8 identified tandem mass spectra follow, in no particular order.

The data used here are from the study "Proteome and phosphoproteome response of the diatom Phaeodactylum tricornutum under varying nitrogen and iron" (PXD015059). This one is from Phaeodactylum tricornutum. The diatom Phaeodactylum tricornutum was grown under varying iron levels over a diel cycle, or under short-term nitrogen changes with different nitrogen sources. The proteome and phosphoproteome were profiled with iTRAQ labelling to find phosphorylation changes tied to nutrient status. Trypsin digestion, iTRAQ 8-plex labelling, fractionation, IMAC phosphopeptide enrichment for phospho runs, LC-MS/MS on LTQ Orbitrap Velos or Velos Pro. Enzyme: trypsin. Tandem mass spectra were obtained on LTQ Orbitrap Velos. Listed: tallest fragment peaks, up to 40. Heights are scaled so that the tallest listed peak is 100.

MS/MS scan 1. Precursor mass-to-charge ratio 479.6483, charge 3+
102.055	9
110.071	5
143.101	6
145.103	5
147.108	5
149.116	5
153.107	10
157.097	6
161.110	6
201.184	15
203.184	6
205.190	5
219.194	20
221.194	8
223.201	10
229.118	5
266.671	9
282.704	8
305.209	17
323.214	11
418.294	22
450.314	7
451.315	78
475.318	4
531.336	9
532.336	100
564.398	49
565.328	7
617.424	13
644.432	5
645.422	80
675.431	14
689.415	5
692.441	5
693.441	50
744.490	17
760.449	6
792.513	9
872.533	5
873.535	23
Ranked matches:
#1 [+304.2054]-LNLVELK[+304.2054] - secure
Mass error: +0.5 ppm | Order not shown by the fragments: none
Labelled peaks:
y(1) 451.315
y(2) 564.398
y(2) 2+ 282.704
y(3) 693.441
y(4) 792.513
b(1) 418.294
b(2) 532.336
b(3) 645.422
b(4) 744.490
b(5) 873.535
y(3)-H2O 675.431
a(3) 617.424
int. VE 229.118
immonium E 102.055
intact tag 305.209

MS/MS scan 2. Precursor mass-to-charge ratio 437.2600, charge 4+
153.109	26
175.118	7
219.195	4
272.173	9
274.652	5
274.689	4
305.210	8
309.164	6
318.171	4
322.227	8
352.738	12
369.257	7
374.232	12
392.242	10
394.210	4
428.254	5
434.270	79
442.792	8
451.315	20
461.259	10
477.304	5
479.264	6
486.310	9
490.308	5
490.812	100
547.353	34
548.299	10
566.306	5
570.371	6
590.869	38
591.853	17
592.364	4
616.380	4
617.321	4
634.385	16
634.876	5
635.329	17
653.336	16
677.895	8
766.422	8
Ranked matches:
#1 [+304.2054]-SSSSLLYK[+304.2054]PR - probable
Mass error: -10.7 ppm | Order not shown by the fragments: none
Labelled peaks:
y(1) 175.118
y(2) 272.173
y(3) 2+ 352.738
y(4) 2+ 434.270
y(5) 2+ 490.812
y(6) 2+ 547.353
y(7) 2+ 590.869
y(8) 2+ 634.385
y(9) 2+ 677.895
b(1) 392.242
b(3) 566.306
b(4) 653.336
b(5) 766.422
b(2)-H2O 461.259
b(3)-H2O 548.299
b(4)-H2O 635.329
intact tag 305.210

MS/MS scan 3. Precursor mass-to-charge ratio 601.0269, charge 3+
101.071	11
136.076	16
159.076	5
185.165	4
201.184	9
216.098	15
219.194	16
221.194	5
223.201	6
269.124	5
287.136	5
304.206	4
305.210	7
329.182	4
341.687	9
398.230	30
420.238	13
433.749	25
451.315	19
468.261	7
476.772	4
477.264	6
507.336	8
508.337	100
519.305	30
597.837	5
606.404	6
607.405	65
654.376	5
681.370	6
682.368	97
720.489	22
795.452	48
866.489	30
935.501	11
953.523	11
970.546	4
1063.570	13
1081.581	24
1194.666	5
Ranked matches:
#1 [+304.2054]-DVYIASQLVGK[+304.2054] - secure
Mass error: -1.0 ppm | Order not shown by the fragments: none
Labelled peaks:
y(1) 451.315
y(2) 508.337
y(3) 607.405
y(3) 2+ 304.206
y(4) 720.489
b(1) 420.238
b(2) 519.305
b(3) 682.368
b(4) 795.452
b(5) 866.489
b(6) 953.523
b(7) 1081.581
b(8) 1194.666
b(6)-H2O 935.501
b(7)-H2O 1063.570
a(3) 654.376
int. AS 159.076
int. SQ 216.098
int. ASQ-H2O 269.124
int. ASQ 287.136
int. SQL 329.182
immonium Q 101.071
immonium Y 136.076
intact tag 305.210

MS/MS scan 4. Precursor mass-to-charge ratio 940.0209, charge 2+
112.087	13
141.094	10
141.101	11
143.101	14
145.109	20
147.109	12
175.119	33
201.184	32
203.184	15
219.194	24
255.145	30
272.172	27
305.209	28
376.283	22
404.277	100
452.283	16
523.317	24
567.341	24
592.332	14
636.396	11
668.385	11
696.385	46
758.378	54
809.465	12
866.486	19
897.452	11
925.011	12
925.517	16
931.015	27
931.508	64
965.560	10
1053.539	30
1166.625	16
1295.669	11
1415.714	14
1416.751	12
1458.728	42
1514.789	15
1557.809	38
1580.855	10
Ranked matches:
#1 [+304.2054]-VYELGVRPGSSASPR - secure
Mass error: +0.3 ppm | Order not shown by the fragments: P8-S13
Labelled peaks:
y(1) 175.119
y(2) 272.172
y(8) 758.378
y(12) 2+ 592.332
b(1) 404.277
b(2) 567.341
b(3) 696.385
b(4) 809.465
b(5) 866.486
b(6) 965.560
y(2)-NH3 255.145
y(9)-NH3 897.452
y(11)-NH3 1053.539
y(12)-NH3 1166.625
y(13)-NH3 1295.669
y(14)-NH3 1458.728
a(1) 376.283
a(3) 668.385
parent-H2O 2+ 931.015
parent-NH3 2+ 931.508
immonium R-NH3 112.087

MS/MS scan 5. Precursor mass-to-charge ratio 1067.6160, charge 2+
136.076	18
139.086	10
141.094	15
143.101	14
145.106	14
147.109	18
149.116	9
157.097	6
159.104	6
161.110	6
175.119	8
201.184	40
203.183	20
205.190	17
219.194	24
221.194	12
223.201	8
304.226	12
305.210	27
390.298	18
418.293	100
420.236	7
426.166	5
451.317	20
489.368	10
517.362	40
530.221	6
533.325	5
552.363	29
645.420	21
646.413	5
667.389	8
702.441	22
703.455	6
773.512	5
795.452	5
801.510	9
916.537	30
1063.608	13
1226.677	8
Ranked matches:
#1 [+304.2054]-LVQGVDFYLQDTK[+304.2054] - probable
Mass error: +11.4 ppm | Order not shown by the fragments: none
Labelled peaks:
y(1) 451.317
y(2) 552.363
y(3) 667.389
y(4) 795.452
b(1) 418.293
b(2) 517.362
b(3) 645.420
b(4) 702.441
b(5) 801.510
b(6) 916.537
b(7) 1063.608
b(8) 1226.677
a(1) 390.298
a(2) 489.368
a(5) 773.512
int. GV 157.097
int. DFY 426.166
immonium Y 136.076
intact tag 305.210

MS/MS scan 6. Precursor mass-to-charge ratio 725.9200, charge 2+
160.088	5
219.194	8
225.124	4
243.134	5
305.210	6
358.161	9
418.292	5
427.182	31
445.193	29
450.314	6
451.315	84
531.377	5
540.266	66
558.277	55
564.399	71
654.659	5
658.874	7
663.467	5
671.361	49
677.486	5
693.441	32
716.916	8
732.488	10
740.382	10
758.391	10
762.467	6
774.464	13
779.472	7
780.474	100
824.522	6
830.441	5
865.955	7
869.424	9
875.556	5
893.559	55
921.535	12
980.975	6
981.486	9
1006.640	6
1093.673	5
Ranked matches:
#1 [+42.0106]-SLDSLLSELK[+304.2054] - secure
Mass error: +1.5 ppm | Order not shown by the fragments: S1-L2
Labelled peaks:
y(1) 451.315
y(2) 564.399
y(3) 693.441
y(4) 780.474
y(5) 893.559
y(6) 1006.640
y(7) 1093.673
b(2) 243.134
b(3) 358.161
b(4) 445.193
b(5) 558.277
b(6) 671.361
b(7) 758.391
y(4)-H2O 762.467
y(5)-H2O 875.556
b(2)-H2O 225.124
b(4)-H2O 427.182
b(5)-H2O 540.266
b(7)-H2O 740.382
b(8)-H2O 869.424
parent-H2O 2+ 716.916
intact tag 305.210

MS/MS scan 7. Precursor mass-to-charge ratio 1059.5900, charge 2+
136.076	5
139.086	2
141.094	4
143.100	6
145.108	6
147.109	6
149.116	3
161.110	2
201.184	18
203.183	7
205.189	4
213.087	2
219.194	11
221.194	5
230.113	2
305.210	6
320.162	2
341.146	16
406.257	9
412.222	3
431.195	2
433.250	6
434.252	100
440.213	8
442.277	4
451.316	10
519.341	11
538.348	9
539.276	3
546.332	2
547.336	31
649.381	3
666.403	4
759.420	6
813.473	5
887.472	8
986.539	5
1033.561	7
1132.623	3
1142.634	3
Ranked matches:
#1 [+304.2054]-EIPDQVVGYFQSK[+304.2054] - secure
Mass error: +1.7 ppm | Order not shown by the fragments: P3-D4
Labelled peaks:
y(1) 451.316
y(2) 538.348
y(3) 666.403
y(4) 813.473
y(6) 1033.561
y(7) 1132.623
b(1) 434.252
b(2) 547.336
b(4) 759.420
b(5) 887.472
b(6) 986.539
b(8) 1142.634
y(3)-NH3 649.381
a(1) 406.257
a(2) 519.341
int. PD 213.087
int. PDQ 341.146
int. PDQV 440.213
int. PDQVV 539.276
immonium Y 136.076
intact tag 305.210

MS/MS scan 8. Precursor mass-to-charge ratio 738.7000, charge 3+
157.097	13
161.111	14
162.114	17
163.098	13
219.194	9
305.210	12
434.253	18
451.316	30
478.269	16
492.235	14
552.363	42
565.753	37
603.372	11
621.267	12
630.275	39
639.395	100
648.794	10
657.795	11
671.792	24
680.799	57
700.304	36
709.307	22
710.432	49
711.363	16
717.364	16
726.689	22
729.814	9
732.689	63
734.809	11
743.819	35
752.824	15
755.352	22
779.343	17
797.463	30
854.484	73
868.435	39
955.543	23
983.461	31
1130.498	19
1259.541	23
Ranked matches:
#1 [+304.2054]-ESSM[+15.9949]IDM[+15.9949]ETGSASTK[+304.2054] - secure
Mass error: +5.8 ppm | Order not shown by the fragments: S2-M4
Labelled peaks:
y(1) 451.316
y(2) 552.363
y(3) 639.395
y(4) 710.432
y(5) 797.463
y(6) 854.484
y(7) 2+ 478.269
b(1) 434.253
b(4) 755.352
b(5) 868.435
b(6) 983.461
b(7) 1130.498
b(8) 1259.541
parent-CH4SO 3+ 717.364
parent-H2O 3+ 732.689
intact tag 305.210